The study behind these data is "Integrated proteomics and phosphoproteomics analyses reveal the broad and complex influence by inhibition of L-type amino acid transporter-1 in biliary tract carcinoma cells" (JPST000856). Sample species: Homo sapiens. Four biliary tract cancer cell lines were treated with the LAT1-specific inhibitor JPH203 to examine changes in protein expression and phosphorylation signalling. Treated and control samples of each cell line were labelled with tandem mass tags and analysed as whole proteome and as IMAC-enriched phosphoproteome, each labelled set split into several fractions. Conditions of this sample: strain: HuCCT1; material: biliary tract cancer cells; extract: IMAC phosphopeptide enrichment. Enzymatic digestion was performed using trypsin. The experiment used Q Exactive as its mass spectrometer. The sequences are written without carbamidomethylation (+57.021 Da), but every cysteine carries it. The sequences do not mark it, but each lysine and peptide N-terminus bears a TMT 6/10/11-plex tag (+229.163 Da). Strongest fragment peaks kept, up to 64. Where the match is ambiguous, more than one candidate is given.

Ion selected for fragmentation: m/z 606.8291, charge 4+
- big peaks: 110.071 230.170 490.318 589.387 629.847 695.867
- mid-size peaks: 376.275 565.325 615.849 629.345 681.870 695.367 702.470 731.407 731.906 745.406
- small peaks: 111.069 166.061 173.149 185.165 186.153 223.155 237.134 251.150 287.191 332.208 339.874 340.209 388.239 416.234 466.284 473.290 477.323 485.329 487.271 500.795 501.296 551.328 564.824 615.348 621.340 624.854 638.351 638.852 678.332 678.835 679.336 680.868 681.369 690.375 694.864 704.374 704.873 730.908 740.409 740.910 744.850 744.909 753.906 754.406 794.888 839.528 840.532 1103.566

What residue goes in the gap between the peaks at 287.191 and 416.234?
A residue mass of 129.043, that of glutamate (E), matches the observed gap of 129.043.

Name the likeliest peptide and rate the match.
  GEASKS[Phospho]QEMVHLVNK: 0.90
  GEAS[Phospho]KSQEMVHLVNK: 0.10

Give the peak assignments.
376.28 y1 | 490.32 y2 | 589.39 y3 | 702.47 y4 | 839.53 y5 | 287.19 b1 | 416.23 b2 | 487.27 b3 | 466.28 b5^2+ | 678.33 b8^2+ | 473.29 y2-NH3 | 500.80 b6-H3PO4^2+ | 564.82 b7-H3PO4^2+ | 629.35 b8-H3PO4^2+ | 694.86 b9-H3PO4^2+ | 388.24 a2 | 223.16 internal HL-CO | 237.13 internal VH | 251.15 internal HL | 110.07 immonium H | 230.17 whole tag

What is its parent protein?
CD44 antigen (CD44, P16070), residues 701 to 715.

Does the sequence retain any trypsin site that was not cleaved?
Missed sites: 1, after K5.

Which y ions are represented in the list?
y1, y2, y3, y4 and y5.

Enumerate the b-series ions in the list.
b1, b2, b3, b5 and b8.